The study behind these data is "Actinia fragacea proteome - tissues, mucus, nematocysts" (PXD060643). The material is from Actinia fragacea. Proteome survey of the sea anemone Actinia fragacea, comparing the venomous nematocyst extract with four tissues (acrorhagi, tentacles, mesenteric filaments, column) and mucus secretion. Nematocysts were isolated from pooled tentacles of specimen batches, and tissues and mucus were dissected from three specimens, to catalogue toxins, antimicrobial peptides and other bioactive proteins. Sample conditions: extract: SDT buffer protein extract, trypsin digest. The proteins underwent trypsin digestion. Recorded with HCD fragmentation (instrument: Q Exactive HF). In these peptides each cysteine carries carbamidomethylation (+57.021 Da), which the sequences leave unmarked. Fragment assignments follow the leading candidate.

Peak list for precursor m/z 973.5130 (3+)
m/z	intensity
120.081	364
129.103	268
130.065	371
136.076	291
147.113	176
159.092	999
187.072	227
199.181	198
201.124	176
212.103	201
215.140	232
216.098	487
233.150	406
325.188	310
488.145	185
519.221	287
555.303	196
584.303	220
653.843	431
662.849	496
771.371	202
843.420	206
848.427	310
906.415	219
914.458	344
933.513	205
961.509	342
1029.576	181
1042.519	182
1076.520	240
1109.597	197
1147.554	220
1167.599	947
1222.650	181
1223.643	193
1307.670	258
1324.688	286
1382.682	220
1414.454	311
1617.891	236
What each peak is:
- 136.076: Imm-Y
- 216.098: b2
- 325.188: int. PGVA
- 584.303: y12^2
- 653.843: b12-18^2
- 662.849: b12^2
- 843.420: y8
- 914.458: y9
- 933.513: b9
- 1029.576: b10-17
- 1167.599: y12
- 1222.650: b24-18^2
- 1307.670: b12-17
- 1324.688: b12
- 1382.682: y14
What it could be: {"QSPLVSHLALYDIVNTPGVAADLSHIST": "90%"}
Mods: none; Theoretical neutral mass: 2917.5185 Da; Mass error: -0.5 ppm; Bonds covered: 7 of 27; Source protein: Malate dehydrogenase (LOC116287870, A0A6P8H4G2); Neutral mass: 2917.517 Da; Peptide ends: one end was not made by the enzyme; Residues the ladder does not order: Q1-S2, P3-A9, L10-D12, I13-V14, N15-T16, P17-V19, A21-T28